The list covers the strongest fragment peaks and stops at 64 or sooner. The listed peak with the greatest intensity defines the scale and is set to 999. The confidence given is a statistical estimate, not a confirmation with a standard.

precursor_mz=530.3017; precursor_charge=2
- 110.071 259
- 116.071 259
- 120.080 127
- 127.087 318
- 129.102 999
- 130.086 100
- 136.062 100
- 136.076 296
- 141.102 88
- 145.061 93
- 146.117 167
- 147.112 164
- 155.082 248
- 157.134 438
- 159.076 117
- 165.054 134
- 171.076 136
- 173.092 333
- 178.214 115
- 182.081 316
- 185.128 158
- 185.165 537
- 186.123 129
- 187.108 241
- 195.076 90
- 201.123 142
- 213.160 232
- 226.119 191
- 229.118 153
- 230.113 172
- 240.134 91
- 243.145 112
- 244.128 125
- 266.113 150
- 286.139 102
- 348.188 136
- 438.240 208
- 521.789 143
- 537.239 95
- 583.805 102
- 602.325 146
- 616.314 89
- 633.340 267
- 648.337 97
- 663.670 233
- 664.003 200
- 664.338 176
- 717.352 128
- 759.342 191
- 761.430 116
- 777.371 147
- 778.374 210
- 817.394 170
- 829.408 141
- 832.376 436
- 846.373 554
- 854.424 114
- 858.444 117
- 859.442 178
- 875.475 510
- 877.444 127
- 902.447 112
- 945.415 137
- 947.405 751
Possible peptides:
1) AINKWVSNK | near certain, 99%
Molecular formula: C48H78N14O13; Calculated mass: 1058.5873 Da; Error: +1.5 ppm; Share of listed intensity explained: 27%; Bonds covered: 5 of 8; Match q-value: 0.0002; Protein: Antithrombin-III (SERPINC1, P01008); Precursor neutral mass: 1058.589 Da
What each peak is: 129.102 y1-H2O, 130.086 y1-NH3, 147.112 y1, 157.134 a2, 185.128 b2, 243.145 y2-H2O, 244.128 y2-NH3, 348.188 y3, 438.240 y7++, 521.789 p-NH3++, 616.314 y5-NH3, 633.340 y5, 761.430 y6, 858.444 y7-NH3, 875.475 y7

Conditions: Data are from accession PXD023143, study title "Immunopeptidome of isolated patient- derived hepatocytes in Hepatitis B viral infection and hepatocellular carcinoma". Sample species: Homo sapiens. Conditions of this sample: extract: HLA-I bound peptides (immunoprecipitation). Keep in mind that nobody digested this sample with a protease before measuring it. Setup: Orbitrap Fusion Lumos, HCD.